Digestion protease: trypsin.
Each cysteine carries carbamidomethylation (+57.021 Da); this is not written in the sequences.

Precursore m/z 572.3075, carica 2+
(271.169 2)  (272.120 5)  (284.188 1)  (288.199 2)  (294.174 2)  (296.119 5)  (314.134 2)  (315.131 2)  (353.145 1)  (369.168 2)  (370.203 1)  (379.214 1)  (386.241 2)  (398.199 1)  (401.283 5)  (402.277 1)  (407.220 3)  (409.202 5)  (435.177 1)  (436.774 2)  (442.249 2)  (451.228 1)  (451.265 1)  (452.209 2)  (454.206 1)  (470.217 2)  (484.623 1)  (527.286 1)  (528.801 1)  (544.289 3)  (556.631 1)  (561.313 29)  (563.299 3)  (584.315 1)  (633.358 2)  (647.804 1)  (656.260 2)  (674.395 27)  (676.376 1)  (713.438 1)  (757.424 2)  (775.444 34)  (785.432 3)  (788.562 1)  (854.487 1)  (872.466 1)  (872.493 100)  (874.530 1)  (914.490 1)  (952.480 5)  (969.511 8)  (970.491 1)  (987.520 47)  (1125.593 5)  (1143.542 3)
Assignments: 288.199: y2, 401.283: y3, 561.313: y4, 674.395: y5, 775.444: y6, 872.493: y7, 987.520: y8, 272.120: b3, 369.168: b4, 470.217: b5, 969.511: b9, 271.169: y2-NH3, 544.289: y4-NH3, 757.424: y6-H2O, 379.214: y6-H2O 2+, 854.487: y7-H2O, 970.491: y8-NH3, 452.209: b5-H2O, 563.299: p-H2O 2+, 296.119: internal DPT-H2O, 314.134: internal DPT
First choice: GVDPTLCIIR
Est. probability: 99%
Also possible: n/a
Molecular formula: C49H86N14O15S | Monoisotopic mass: 1142.6118 Da | Mass error: -9.9 ppm | Share of listed intensity explained: 83% | Bonds covered: 8 of 9 | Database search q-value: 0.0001 | Measured neutral mass: 1142.600 Da | Stretches of unproven order: G1-V2